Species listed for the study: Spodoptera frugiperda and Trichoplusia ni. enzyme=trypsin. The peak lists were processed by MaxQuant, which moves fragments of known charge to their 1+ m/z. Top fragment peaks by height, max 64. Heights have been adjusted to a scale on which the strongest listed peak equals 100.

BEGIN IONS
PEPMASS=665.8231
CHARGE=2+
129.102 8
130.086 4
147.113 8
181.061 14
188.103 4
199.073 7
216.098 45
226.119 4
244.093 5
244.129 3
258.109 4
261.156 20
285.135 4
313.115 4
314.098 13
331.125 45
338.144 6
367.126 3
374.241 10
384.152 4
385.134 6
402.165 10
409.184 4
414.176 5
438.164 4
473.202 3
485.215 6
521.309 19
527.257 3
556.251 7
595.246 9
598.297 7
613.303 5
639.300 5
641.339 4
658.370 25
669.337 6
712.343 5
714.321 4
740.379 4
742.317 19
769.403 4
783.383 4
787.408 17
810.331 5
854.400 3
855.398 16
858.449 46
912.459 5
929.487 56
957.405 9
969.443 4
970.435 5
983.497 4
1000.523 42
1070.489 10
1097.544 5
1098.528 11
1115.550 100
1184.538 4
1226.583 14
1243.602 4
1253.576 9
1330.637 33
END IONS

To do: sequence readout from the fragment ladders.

For precursor m/z 665.8231 and charge 2+: neutral mass 1329.632 Da.

Stepping through the y ions from the C-terminus, beginning from water plus a proton (19.018):
y1 147.113: +128.095 = K
y2 261.156: +114.043 = N
y3 374.241: +113.085 = L/I
y4 521.309: +147.068 = F
y5 658.370: +137.061 = H
y6 787.408: +129.038 = E
y7 858.449: +71.041 = A
y8 929.487: +71.038 = A
y9 1000.523: +71.036 = A
y10 1115.550: +115.027 = D
y11 1243.602: +128.052 = Q
MH+ minus the last y ion: 87.04 = S

The b ladder begins at 1.007 (a proton) and is read from the N-terminus:
b2 216.098: +215.091 = tentatively N + T, or Q + S, order unknown
b3 331.125: +115.027 = D
b4 402.165: +71.040 = A
b5 473.202: +71.037 = A
b? 957.405: +484.203 = a stretch that the mass alone does not identify
b? 1070.489: +113.084 = L/I
b? 1184.538: +114.049 = N
Subtract the last b ion from the whole peptide (MH+, less water): 128.09 = K

SQDAAAEHFLNK matches; calculated mass 1329.631 Da. Caveat: nothing in these steps tells L from I.

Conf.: very strong, 99%
What each peak is: 147.113 is y1 | 261.156 is y2 | 374.241 is y3 | 521.309 is y4 | 658.370 is y5 | 787.408 is y6 | 858.449 is y7 | 929.487 is y8 | 1000.523 is y9 | 1115.550 is y10 | 1243.602 is y11 | 216.098 is b2 | 331.125 is b3 | 402.165 is b4 | 473.202 is b5 | 957.405 is b9 | 1070.489 is b10 | 1184.538 is b11 | 129.102 is y1-H2O | 130.086 is y1-NH3 | 244.129 is y2-NH3 | 641.339 is y5-NH3 | 769.403 is y6-H2O | 912.459 is y8-NH3 | 983.497 is y9-NH3 | 1097.544 is y10-H2O | 1098.528 is y10-NH3 | 1226.583 is y11-NH3 | 613.303 is y11-H2O++ | 199.073 is b2-NH3 | 313.115 is b3-H2O | 314.098 is b3-NH3 | 384.152 is b4-H2O | 385.134 is b4-NH3 | 188.103 is a2 | 1330.637 is parent | 244.093 is internal-QD | 258.109 is internal-DAA | 285.135 is internal-HF | 338.144 is internal-AEH | 409.184 is internal-AAEH | 414.176 is internal-EHF | 485.215 is internal-AEHF